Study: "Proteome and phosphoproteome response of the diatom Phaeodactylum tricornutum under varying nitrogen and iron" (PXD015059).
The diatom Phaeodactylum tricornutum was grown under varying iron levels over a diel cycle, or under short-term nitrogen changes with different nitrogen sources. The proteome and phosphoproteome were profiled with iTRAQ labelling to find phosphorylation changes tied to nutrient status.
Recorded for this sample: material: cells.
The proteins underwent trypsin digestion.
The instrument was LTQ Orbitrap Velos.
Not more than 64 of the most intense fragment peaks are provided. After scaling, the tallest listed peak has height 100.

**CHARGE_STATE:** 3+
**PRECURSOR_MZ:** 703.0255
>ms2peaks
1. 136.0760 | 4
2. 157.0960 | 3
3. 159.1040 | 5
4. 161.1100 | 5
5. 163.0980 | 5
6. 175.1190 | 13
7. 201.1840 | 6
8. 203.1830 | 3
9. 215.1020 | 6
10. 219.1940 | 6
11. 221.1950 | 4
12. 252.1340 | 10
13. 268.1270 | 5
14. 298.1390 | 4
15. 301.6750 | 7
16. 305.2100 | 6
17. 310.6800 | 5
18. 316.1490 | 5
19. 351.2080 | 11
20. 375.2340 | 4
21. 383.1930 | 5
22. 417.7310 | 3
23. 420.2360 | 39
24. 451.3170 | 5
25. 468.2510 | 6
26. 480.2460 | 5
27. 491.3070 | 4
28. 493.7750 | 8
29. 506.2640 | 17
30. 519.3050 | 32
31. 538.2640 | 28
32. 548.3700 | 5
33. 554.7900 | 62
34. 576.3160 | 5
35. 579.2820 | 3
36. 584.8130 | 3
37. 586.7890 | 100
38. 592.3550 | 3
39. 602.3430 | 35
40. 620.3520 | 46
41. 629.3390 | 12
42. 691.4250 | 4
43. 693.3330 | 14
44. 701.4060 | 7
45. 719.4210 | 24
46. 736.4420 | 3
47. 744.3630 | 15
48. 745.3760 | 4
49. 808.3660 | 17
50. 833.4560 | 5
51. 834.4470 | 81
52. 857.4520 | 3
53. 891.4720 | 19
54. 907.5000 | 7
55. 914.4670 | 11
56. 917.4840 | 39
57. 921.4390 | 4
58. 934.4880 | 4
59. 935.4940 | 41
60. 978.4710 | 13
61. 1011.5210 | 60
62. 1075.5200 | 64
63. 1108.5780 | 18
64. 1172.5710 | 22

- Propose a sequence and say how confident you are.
  * (itraq8)-DVTVDTPPGIDNGM(ox)SLR [99%]

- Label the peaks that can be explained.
  175.1190 = y1; 375.2340 = y3; 579.2820 = y5; 693.3330 = y6; 808.3660 = y7; 921.4390 = y8; 978.4710 = y9; 1075.5200 = y10; 538.2640 = y10²⁺; 1172.5710 = y11; 586.7890 = y11²⁺; 744.3630 = y14²⁺; 420.2360 = b1; 519.3050 = b2; 620.3520 = b3; 719.4210 = b4; 834.4470 = b5; 935.4940 = b6; 629.3390 = y6-CH4SO; 914.4670 = y9-CH4SO; 1011.5210 = y10-CH4SO; 506.2640 = y10-CH4SO²⁺; 1108.5780 = y11-CH4SO; 554.7900 = y11-CH4SO²⁺; 602.3430 = b3-H2O; 701.4060 = b4-H2O; 917.4840 = b6-H2O; 491.3070 = a2; 592.3550 = a3; 691.4250 = a4; 907.5000 = a6; 215.1020 = internal VD; 252.1340 = internal PPG; 298.1390 = internal TVD-H2O; 316.1490 = internal TVD; 383.1930 = internal PGID; 480.2460 = internal PPGID; 305.2100 = whole tag

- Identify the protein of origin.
  J domain-containing protein (PHATRDRAFT_12140, B7FY83), residues 163 to 179.

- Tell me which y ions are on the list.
  y1, y3, y5, y6, y7, y8, y9, y10, y11 and y14.

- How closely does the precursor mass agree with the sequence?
  Calculated m/z 703.0263 implies an error of -1.1 ppm.